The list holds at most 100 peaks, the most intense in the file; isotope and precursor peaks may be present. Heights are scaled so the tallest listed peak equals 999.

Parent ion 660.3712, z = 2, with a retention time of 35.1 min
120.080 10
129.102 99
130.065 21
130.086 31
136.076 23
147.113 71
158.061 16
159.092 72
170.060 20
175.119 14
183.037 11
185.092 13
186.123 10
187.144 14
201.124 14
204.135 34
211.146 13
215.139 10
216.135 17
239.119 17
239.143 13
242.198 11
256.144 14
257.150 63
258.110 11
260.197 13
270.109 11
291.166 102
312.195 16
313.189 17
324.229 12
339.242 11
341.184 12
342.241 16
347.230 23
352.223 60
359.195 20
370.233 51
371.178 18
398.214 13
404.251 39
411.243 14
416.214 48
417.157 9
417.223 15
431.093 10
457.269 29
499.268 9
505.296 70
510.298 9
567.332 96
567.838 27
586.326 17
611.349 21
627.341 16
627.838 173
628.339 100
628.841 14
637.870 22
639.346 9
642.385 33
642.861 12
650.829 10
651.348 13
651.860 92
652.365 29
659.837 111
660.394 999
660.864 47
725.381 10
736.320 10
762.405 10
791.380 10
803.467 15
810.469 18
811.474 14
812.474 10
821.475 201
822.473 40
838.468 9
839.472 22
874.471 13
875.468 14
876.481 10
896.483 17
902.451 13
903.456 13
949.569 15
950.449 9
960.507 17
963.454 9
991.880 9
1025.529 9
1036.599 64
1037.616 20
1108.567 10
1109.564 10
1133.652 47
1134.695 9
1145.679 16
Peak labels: 147.113 (y1), 260.197 (y2), 347.230 (y3), 510.298 (y4), 611.349 (y5), 821.475 (y7), 411.243 (y7^2), 949.569 (y8), 1036.599 (y9), 1133.652 (y10), 567.332 (y10^2), 371.178 (b3), 499.268 (b4), 129.102 (y1-H2O), 130.086 (y1-NH3), 803.467 (y7-H2O), 256.144 (a2), 651.860 (p-NH3^2), 312.195 (int PLT), 313.189 (int PSK), 136.076 (Imm-Y), 159.092 (Imm-W), 567.838 (y10^2+i), 652.365 (p-NH3^2+i), 822.473 (y7+i)
Suggested sequence: WPSKPLTYSLK, probability 99%
Monoisotopic mass: 1318.7285 Da
Intensity explained: 28%
Neutral mass: 1318.728 Da
Order not fixed by the main ion series: P5-L6

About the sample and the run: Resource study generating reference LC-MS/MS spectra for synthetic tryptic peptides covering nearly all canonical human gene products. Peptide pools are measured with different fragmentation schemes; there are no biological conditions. Recorded for this sample: run type: standard. MS2 fragmentation method: HCD. These are synthetic peptides, not a digest.